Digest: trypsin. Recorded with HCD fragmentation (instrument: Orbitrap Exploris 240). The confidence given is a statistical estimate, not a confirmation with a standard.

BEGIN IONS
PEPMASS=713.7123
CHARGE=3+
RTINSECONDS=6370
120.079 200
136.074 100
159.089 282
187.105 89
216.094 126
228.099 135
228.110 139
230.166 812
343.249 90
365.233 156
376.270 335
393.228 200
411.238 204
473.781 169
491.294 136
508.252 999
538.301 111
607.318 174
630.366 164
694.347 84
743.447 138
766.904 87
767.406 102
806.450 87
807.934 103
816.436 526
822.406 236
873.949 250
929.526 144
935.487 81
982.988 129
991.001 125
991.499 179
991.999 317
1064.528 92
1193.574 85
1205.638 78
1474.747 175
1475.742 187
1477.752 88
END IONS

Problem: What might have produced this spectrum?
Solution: [TMT6plex]-YN[Deamidated]VSQLEEWLRDK[TMT6plex] 99%

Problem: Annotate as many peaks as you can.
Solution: 136.074 imm. Y; 159.089 imm. W; 187.105 VS internal; 216.094 SQ internal; 230.166 whole tag; 365.233 a1; 376.270 y1; 393.228 b1; 473.781 y5++; 491.294 y2; 508.252 b2; 538.301 y6++; 607.318 b3; 630.366 y3-NH3; 694.347 b4; 743.447 y4-NH3; 766.904 y10++; 767.406 y10++ iso1; 816.436 y11++; 822.406 b5; 873.949 y12++; 929.526 y5-NH3; 935.487 b6; 1064.528 b7; 1193.574 b8

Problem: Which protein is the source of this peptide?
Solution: Unconventional myosin-Va (Myo5a, Q99104), residues 1719 to 1731.

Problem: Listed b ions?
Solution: b1, b2, b3, b4, b5, b6, b7 and b8.